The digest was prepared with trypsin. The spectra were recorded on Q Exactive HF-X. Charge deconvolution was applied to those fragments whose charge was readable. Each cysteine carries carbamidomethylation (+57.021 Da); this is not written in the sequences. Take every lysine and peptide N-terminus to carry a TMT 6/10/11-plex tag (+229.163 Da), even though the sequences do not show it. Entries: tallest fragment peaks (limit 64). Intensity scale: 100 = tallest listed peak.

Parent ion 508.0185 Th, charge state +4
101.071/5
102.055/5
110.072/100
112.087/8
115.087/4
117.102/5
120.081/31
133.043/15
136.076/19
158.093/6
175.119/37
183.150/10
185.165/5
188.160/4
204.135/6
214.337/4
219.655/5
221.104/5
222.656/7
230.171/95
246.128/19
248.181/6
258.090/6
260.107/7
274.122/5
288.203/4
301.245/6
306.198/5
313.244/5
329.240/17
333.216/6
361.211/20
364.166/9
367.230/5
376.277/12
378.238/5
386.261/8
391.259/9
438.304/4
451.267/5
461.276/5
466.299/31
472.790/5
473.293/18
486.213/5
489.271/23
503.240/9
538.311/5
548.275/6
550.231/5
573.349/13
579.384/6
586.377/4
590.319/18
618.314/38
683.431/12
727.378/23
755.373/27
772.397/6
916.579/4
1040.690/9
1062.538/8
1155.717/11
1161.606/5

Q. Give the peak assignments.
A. 110.072 (H immonium); 230.171 (cleaved tag); 618.314 (b3); 175.119 (y1); 755.373 (b4); 489.271 (b2); 727.378 (a4); 361.211 (b1); 590.319 (a3); 133.043 (C(cam) immonium); 573.349 (y4); 112.087 (R-NH3 immonium); 1062.538 (y8); 222.656 (y3^2); 772.397 (y6-NH3); 158.093 (y1-NH3); 333.216 (a1); 102.055 (E immonium); 101.071 (Q immonium); 1161.606 (y9); 461.276 (a2)

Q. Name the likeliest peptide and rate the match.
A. MQEHIVCLTDEIRR (confident)

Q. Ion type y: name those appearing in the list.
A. y1, y3, y4, y8 and y9.

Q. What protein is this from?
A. Centrosomal protein of 97 kDa (CEP97, Q8IW35), residues 593 to 606.